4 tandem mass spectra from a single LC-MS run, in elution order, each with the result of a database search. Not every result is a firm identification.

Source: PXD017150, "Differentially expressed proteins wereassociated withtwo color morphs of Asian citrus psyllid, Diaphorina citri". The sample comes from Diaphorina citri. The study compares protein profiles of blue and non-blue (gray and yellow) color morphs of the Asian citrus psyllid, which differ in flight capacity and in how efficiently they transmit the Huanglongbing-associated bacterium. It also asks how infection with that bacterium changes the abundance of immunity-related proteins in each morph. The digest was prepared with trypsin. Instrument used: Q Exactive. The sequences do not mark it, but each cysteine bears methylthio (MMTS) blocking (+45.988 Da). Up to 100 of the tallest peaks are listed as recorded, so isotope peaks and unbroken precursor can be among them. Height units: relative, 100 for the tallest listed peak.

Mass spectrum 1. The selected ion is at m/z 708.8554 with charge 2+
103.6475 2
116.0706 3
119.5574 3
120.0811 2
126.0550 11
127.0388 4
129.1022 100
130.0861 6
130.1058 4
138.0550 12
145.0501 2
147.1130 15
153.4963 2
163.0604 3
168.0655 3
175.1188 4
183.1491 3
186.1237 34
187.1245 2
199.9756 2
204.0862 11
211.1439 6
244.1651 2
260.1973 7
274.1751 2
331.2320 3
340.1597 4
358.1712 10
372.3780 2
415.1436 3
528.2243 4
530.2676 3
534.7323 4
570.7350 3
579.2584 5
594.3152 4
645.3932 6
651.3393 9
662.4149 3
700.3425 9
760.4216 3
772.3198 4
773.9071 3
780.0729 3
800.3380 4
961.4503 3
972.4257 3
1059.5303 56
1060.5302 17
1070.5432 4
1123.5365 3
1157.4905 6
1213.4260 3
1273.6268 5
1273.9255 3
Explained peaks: 129.1022 -> y1-H2O | 1059.5303 -> y10 | 1060.5302 -> y10 isotope | 147.1130 -> y1 | 358.1712 -> b4 | 700.3425 -> precursor-NH3++ | 651.3393 -> y13++ | 260.1973 -> y2 | 1157.4905 -> b12 | 130.0861 -> y1-NH3 | 645.3932 -> y6 | 579.2584 -> b12++ | 130.1058 -> y1-H2O isotope | 534.7323 -> b11-H2O++ | 340.1597 -> b4-H2O | 594.3152 -> y11++ | 772.3198 -> b8 | 415.1436 -> internal PSDD | 760.4216 -> y7 | 331.2320 -> y3 | 530.2676 -> y10++ | 972.4257 -> b10 | 570.7350 -> b12-NH3++
Assignment: N[+0.9840]GGKPSDDLSNAIK (almost certain)
Bonds covered: 9 of 13
Source protein: Superoxide dismutase (LOC103506397, A0A1S3CW15)
Location: 110-123
Precursor neutral mass: 1415.696 Da

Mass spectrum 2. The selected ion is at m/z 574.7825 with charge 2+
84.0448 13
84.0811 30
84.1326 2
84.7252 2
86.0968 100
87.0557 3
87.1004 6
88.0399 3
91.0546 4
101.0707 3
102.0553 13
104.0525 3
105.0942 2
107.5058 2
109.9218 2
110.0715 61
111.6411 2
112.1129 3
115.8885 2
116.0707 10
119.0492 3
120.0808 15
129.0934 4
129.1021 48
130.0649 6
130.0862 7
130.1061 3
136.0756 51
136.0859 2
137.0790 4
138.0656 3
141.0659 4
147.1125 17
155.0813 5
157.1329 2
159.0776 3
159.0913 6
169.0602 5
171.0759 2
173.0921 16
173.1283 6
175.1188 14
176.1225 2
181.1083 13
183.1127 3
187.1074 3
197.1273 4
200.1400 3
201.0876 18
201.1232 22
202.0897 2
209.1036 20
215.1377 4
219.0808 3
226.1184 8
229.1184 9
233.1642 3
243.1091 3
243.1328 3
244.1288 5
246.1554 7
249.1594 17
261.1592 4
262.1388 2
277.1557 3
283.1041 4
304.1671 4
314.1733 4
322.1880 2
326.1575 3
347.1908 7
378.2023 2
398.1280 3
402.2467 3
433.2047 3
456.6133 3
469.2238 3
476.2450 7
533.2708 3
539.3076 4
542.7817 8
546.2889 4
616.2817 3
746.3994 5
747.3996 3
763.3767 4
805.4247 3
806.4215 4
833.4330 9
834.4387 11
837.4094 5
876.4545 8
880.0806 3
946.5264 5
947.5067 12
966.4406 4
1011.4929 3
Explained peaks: 86.0968 -> imm. L/I | 110.0715 -> imm. H | 129.1021 -> y1-H2O | 84.0811 -> imm. K-NH3 | 209.1036 -> b2 | 147.1125 -> y1 | 120.0808 -> imm. F | 181.1083 -> a2 | 542.7817 -> precursor-CH4SO++ | 876.4545 -> y7-CH4SO | 130.0862 -> y1-NH3 | 347.1908 -> y3 | 87.1004 -> imm. L/I isotope | 159.0913 -> imm. W | 763.3767 -> y6-CH4SO | 1011.4929 -> y8 | 130.1061 -> y1-H2O isotope | 104.0525 -> imm. M | 469.2238 -> b4 | 616.2817 -> b5 | 533.2708 -> y4 | 322.1880 -> b3
Assignment: HALM[+15.9949]FWGE[+14.0157]K (more likely than not)
Precursor neutral mass: 1147.550 Da

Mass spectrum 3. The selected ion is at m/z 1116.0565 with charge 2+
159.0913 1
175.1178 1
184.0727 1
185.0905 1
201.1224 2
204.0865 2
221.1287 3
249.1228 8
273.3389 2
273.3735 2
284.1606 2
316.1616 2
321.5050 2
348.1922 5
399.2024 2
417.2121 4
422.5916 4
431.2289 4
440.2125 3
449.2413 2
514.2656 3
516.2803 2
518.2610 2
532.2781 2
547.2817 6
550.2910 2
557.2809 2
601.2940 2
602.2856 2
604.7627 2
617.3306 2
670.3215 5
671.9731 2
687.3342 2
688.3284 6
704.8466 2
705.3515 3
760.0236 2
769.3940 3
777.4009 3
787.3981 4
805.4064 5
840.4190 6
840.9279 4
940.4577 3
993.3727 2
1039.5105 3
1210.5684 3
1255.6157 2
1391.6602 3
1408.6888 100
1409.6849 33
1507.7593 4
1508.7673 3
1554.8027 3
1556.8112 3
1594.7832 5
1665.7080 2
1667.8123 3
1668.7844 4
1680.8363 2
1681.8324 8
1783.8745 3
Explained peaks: 1408.6888 -> y12 | 1409.6849 -> y12 isotope | 1681.8324 -> y15 | 249.1228 -> b2 | 547.2817 -> y4 | 1594.7832 -> y14 | 348.1922 -> b3 | 805.4064 -> b8-H2O | 1507.7593 -> y13 | 431.2289 -> b4-H2O | 1508.7673 -> y13 isotope | 940.4577 -> y7 | 221.1287 -> a2 | 1039.5105 -> y8 | 1391.6602 -> y12-NH3 | 705.3515 -> y12++ isotope | 1667.8123 -> b16-NH3 | 777.4009 -> y6 | 532.2781 -> b5-H2O | 704.8466 -> y12++ | 550.2910 -> b5 | 201.1224 -> internal VT | 284.1606 -> internal SVP | 449.2413 -> b4 | 175.1178 -> y1
Assignment: TFVTTSSVPGSQVYMVQE[+14.0157]TR (highly likely)
Bonds covered: 12 of 19
Source protein: Paramyosin, long form (LOC103508718, A0A3Q0IRX6)
Location: 1326-1345
Precursor neutral mass: 2230.098 Da

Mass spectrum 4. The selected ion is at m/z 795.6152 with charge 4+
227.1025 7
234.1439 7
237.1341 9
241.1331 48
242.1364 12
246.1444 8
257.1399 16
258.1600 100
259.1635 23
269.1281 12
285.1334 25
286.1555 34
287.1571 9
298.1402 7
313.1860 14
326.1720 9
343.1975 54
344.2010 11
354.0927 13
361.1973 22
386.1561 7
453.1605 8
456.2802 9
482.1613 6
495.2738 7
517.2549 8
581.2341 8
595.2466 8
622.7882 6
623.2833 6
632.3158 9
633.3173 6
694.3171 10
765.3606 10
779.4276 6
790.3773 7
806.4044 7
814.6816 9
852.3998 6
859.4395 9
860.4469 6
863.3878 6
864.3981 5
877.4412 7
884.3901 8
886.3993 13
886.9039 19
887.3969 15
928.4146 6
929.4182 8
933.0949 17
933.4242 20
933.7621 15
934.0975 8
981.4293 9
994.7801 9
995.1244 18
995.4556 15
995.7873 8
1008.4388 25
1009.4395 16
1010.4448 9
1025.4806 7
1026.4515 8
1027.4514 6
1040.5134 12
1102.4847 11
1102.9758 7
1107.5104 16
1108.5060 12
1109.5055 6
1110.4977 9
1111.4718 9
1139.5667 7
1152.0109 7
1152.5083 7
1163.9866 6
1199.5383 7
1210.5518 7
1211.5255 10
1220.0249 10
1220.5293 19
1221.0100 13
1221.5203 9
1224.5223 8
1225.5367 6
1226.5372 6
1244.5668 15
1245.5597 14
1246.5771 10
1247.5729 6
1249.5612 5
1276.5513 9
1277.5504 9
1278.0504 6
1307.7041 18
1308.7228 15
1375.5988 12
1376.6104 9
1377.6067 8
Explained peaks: 258.1600 -> a2 | 343.1975 -> y3 | 286.1555 -> b2 | 259.1635 -> a2 isotope | 1220.5293 -> b23-H2O++ | 1221.0100 -> b23-NH3++ | 344.2010 -> y3 isotope | 456.2802 -> y4 | 1111.4718 -> b21++ | 859.4395 -> y7 | 1221.5203 -> b23-NH3++ isotope | 287.1571 -> b2 isotope | 326.1720 -> y3-NH3 | 517.2549 -> internal HEHL | 246.1444 -> y2 | 1152.5083 -> b22-H2O++ isotope | 1210.5518 -> y22-NH3++ | 1152.0109 -> b22-H2O++ | 860.4469 -> y7 isotope | 1249.5612 -> b12-NH3
Assignment: WVLN[+0.9840]GDGHVASEFAEGGPCTFVHEHLPIN (about even)
Precursor neutral mass: 3178.432 Da